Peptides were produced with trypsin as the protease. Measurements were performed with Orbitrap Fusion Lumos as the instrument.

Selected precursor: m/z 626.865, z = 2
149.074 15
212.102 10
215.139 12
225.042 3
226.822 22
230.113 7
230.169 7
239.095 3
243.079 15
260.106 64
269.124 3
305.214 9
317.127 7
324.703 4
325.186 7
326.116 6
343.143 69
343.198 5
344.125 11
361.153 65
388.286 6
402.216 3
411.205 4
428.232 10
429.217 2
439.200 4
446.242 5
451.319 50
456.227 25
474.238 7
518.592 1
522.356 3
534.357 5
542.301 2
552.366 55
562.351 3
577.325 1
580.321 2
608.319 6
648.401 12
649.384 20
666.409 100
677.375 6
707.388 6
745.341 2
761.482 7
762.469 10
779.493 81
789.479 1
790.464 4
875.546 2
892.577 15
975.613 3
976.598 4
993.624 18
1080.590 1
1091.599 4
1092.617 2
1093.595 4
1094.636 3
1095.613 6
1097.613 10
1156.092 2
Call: MQTIINTK(+304.21)
Match probability: 0.99
Chemical formula: C48[13C]7H98N12[15N]2O16S | Monoisotopic mass: 1251.7181 Da | Explained intensity: 81% | Bond coverage: 6 of 7 | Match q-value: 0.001 | Protein's organism: Bdellovibrio bacteriovorus | Measured neutral mass: 1251.715 Da | Order not shown by the fragments: M1-Q2
Peak labels:
m/z 451.319: y1
m/z 552.366: y2
m/z 666.409: y3
m/z 779.493: y4
m/z 892.577: y5
m/z 993.624: y6
m/z 260.106: b2
m/z 361.153: b3
m/z 474.238: b4
m/z 534.357: y2-H2O
m/z 648.401: y3-H2O
m/z 649.384: y3-NH3
m/z 761.482: y4-H2O
m/z 762.469: y4-NH3
m/z 875.546: y5-NH3
m/z 975.613: y6-H2O
m/z 976.598: y6-NH3
m/z 243.079: b2-NH3
m/z 343.143: b3-H2O
m/z 344.125: b3-NH3
m/z 456.227: b4-H2O
m/z 446.242: a4
m/z 212.102: int. QT-H2O
m/z 215.139: int. TI
m/z 230.113: int. QT
m/z 325.186: int. QTI-H2O
m/z 343.198: int. QTI
m/z 305.214: whole tag